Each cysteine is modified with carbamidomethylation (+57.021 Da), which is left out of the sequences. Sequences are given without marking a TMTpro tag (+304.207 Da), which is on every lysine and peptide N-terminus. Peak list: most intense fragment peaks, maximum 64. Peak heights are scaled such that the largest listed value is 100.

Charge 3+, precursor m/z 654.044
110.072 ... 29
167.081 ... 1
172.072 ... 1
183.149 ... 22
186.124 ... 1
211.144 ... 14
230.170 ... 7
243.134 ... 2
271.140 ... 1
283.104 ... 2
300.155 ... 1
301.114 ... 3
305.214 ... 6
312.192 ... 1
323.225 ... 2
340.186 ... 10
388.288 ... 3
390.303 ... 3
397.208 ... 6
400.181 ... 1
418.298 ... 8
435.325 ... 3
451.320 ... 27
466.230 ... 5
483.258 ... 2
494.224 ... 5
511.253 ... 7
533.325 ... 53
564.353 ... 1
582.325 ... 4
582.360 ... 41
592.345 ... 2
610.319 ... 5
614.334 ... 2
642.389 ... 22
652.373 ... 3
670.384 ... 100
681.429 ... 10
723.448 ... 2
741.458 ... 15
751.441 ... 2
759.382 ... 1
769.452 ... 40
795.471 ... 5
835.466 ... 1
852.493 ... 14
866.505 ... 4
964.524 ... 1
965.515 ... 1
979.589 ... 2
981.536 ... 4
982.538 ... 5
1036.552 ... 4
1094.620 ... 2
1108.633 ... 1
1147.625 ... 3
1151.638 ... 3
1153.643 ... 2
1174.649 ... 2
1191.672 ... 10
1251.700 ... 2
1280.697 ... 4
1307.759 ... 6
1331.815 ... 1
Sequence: IDHVPLEGNVMK (confidence 99%)
Mods: only the fixed ones
Elemental formula: C75[13C]14H148N18[15N]4O24S
Share of listed intensity explained: 87%
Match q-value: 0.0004
Matched peaks: 110.07 H immonium, 172.07 GN internal, 183.15 PL-28 internal, 211.14 PL internal, 243.13 LE internal, 271.14 GNV internal, 283.10 EGN-18 internal, 300.16 LEG internal, 301.11 EGN internal, 305.21 intact tag, 340.19 PLE internal, 390.30 a1, 397.21 PLEG internal, 400.18 EGNV internal, 418.30 b1, 451.32 y1, 511.25 PLEGN internal, 533.33 b2, 564.35 y2-18, 582.36 y2, 610.32 PLEGNV internal, 642.39 a3, 652.37 b3-18, 670.38 b3, 681.43 y3, 741.46 a4, 751.44 b4-18, 769.45 b4, 795.47 y4, 835.47 y5-17, 852.49 y5, 866.51 b5, 979.59 b6, 981.54 y6, 1094.62 y7, 1108.63 b7, 1174.65 y8-17, 1191.67 y8

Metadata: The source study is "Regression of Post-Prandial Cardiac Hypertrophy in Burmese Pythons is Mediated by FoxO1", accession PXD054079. Biological source: Python bivittatus. Sample details: material: heart ventricle tissue; mixed: pooled feeding timepoints (TMT multiplex). enzyme=trypsin. Note that the instrument was Q Exactive HF-X. Fragments with a clear isotope pattern were recalculated as singly charged ions.